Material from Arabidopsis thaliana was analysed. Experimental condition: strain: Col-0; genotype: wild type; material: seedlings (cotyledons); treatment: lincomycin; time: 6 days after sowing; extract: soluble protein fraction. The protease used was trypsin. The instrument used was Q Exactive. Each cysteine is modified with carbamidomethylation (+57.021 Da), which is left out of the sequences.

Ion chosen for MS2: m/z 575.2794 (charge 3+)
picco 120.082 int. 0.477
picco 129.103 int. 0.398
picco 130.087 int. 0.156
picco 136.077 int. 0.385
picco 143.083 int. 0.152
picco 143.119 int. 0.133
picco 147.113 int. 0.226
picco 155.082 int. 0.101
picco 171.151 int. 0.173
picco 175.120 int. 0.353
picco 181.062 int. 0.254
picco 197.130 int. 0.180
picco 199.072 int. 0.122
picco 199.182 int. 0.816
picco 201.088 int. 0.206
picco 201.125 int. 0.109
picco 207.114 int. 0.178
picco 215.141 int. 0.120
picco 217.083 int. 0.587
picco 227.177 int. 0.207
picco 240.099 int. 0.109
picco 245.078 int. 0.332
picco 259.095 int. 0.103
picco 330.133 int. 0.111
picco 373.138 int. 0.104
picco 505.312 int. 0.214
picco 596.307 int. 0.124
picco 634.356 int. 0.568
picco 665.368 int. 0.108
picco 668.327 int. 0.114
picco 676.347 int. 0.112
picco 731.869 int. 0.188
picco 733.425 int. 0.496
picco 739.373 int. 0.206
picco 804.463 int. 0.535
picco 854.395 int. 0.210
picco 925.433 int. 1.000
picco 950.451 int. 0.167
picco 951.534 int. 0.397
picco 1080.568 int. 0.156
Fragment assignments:
175.120 → y1 +R
505.312 → y4 +TTK
634.356 → y5 +E
733.425 → y6 +V
804.463 → y7 +A
951.534 → y8 +F
1080.568 → y9 +E
676.347 → y12 2+ +AAE
245.078 → b2 +DE
373.138 → b3 +Q
596.307 → y10-H2O 2+
731.869 → y13-NH3 2+
217.083 → a2
143.083 → int AA
201.088 → int AE
259.095 → int EE
330.133 → int AEE
120.082 → immonium F
Peptide call: DEQAAEEFAVETTKR, almost certain
Precursor mass error: +6.0 ppm | Share of listed intensity explained: 49% | Observed mass: 1722.816 Da